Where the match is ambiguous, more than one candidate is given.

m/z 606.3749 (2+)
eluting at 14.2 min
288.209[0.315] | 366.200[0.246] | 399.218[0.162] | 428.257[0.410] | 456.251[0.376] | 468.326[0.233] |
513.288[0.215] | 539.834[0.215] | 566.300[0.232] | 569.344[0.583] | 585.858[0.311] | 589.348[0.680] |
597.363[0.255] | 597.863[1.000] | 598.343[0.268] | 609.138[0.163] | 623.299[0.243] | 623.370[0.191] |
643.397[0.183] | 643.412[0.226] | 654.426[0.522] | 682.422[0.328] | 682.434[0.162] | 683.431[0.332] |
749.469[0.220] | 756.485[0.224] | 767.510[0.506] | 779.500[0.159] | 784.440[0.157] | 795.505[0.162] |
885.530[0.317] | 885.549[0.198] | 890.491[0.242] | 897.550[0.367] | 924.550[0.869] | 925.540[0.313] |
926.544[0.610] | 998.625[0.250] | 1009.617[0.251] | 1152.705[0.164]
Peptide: (+57.02)-RLELILELR
Chance of being right: 0.75
Neutral mass: 1210.735 Da
Annotation:
597.863,precursor-NH3++
924.550,b7+
569.344,b4+
654.426,a5+
767.510,a6+
428.257,a3+
456.251,b3+
682.422,b5+
597.363,precursor-H2O++
998.625,y8+
643.412,y5+
756.485,y6+
885.549,y7+
795.505,b6+

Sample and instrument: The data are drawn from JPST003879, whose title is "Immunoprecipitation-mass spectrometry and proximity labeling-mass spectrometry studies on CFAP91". Sample: Mus musculus. Experimental condition: method: nanoLC-MS/MS, timsTOF Pro. Proteolytic enzyme: trypsin.